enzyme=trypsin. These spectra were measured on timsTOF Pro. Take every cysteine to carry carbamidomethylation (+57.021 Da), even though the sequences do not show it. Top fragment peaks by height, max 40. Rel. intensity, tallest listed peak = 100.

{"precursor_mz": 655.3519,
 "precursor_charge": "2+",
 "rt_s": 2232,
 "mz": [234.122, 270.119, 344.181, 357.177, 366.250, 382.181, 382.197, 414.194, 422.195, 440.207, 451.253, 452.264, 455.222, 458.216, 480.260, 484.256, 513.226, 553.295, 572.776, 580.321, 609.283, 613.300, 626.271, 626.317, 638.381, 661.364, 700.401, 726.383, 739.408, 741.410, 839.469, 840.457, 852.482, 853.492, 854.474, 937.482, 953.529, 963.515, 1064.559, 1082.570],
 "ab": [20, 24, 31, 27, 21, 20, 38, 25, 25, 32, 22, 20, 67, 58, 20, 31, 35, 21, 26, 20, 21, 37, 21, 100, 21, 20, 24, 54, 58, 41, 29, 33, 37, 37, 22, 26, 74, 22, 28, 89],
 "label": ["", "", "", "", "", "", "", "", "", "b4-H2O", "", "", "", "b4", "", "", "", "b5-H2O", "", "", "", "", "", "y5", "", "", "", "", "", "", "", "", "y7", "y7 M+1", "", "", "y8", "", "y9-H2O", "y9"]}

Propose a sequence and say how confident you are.
NLETLLLDHNK
P(correct): 99%

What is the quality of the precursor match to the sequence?
Calculation gives m/z 655.3592, hence an error of -11.1 ppm.

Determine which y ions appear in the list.
y5, y7, y8 and y9.